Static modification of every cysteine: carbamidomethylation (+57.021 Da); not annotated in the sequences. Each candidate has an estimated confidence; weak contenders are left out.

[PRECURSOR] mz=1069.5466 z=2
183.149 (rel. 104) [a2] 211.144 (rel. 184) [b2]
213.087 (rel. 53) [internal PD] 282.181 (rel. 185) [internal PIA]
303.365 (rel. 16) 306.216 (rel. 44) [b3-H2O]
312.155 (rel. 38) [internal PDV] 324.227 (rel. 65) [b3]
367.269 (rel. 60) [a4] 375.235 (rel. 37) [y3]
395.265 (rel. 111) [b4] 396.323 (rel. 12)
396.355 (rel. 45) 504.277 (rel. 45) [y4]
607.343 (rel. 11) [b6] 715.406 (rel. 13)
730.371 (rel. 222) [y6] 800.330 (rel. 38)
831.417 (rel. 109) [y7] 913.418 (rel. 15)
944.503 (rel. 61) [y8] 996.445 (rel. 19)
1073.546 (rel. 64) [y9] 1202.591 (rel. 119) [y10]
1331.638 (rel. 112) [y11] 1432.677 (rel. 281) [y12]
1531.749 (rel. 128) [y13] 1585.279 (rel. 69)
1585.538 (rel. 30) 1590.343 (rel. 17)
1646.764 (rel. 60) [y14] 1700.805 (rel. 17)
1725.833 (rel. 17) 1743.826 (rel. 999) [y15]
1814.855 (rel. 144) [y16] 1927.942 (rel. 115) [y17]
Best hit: LPIAPDVTEEELTPEEISR [0.99]
Mods: none
Formula: C93H152N22O35
Mass error: -0.2 ppm
Explained intensity: 92%
Protein: Uncharacterized protein (A0A5K4FB47)
Residues: 60-78
Organism: Schistosoma mansoni
Measured neutral mass: 2137.079 Da
Residues the ladder does not order: L1-P2, P14-E15, I17-R19

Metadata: Sample from Schistosoma mansoni. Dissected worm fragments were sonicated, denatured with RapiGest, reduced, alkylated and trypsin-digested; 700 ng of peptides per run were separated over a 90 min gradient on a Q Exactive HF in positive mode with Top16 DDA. Peptides were generated by digestion with trypsin. Instrument = Q Exactive HF.